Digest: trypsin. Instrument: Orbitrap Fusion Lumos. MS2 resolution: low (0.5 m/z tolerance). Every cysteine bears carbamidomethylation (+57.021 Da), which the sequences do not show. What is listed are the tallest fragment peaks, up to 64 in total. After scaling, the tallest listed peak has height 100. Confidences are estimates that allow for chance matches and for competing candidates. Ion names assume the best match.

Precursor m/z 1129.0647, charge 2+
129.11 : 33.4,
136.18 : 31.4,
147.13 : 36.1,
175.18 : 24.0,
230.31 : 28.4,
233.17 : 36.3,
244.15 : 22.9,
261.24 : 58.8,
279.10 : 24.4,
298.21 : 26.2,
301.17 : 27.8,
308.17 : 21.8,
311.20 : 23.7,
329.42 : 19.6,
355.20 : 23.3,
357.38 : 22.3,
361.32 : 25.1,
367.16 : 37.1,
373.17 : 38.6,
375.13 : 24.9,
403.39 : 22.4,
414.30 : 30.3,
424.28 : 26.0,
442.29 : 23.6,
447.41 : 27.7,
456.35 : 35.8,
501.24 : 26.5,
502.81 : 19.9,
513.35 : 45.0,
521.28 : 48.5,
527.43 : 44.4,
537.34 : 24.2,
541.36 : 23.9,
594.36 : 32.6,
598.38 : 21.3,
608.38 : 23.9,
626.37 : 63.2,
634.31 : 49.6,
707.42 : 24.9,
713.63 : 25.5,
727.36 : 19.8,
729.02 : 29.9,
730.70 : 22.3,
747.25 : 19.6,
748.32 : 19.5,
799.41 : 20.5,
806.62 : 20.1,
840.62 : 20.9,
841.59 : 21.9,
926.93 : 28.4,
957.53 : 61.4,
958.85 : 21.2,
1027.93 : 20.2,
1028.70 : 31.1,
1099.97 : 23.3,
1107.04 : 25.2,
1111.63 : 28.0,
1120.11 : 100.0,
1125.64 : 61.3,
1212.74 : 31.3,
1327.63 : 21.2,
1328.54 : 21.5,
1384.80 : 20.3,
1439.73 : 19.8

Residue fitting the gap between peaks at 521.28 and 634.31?
The peaks are 113.03 apart, matching leucine or isoleucine (L/I) with residue mass 113.08.

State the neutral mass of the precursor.
Applying (m/z − 1.00728) × 2 yields 2256.115 Da.

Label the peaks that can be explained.
175.18 y1 +R
361.32 y3 +GE
521.28 y4 +C
634.31 y5 +L
957.53 y8 +PLI
1028.70 y9 +A
1125.64 y10 +P
1212.74 y11 +S
1327.63 y12 +D
1384.80 y13 +G
298.21 b3 +LLA
456.35 b5 +SA
527.43 b6 +A
626.37 b7 +V
713.63 b8 +S
608.38 b7-H2O
357.38 a4
1120.11 prec-H2O 2+
1328.54 y12 isotope

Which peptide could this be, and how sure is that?
LLASAAVSCGDSPAPLILCGER (almost certain)

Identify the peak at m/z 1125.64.
mz=1125.64; ion=y10; description=the last 10 residues (PAPLILCGER), charge 1+